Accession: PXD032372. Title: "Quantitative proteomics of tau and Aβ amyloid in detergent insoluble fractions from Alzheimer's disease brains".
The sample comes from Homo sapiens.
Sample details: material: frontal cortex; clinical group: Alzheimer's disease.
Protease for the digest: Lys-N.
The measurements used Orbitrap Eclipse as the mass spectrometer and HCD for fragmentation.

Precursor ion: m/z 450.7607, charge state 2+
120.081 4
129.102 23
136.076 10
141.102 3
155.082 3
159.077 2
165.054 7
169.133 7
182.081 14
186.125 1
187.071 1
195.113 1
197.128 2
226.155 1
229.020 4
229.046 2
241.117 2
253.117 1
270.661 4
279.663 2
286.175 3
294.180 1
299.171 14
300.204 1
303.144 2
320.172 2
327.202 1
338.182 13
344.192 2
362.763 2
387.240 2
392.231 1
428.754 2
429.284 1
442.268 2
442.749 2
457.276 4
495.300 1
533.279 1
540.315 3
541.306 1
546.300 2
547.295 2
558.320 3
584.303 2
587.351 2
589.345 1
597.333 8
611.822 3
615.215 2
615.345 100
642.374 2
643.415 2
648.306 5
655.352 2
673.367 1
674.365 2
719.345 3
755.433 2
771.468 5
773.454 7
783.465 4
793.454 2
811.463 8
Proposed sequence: KGSAITGPVA (confident)
PTMs: none
Molecular formula: C39H69N11O13
Calculated monoisotopic mass: 899.5076 Da
Mass error: -0.9 ppm
Bond coverage: 6 of 9
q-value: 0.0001
From protein: Large ribosomal subunit protein uL14 (RPL23, P62829)
Protein positions: 113-122
Measured neutral mass: 899.507 Da
Peak annotations:
155.082,GP internal
159.077,SA internal
169.133,PV-CO internal
186.125,b2
197.128,PV internal
270.661,b6-H2O++
279.663,b6++
286.175,y3
299.171,b7-H2O++
344.192,b4
429.284,a5
457.276,b5
540.315,b6-H2O
558.320,b6
587.351,a7
597.333,b7-H2O
615.345,b7
783.465,a9
793.454,b9-H2O
811.463,b9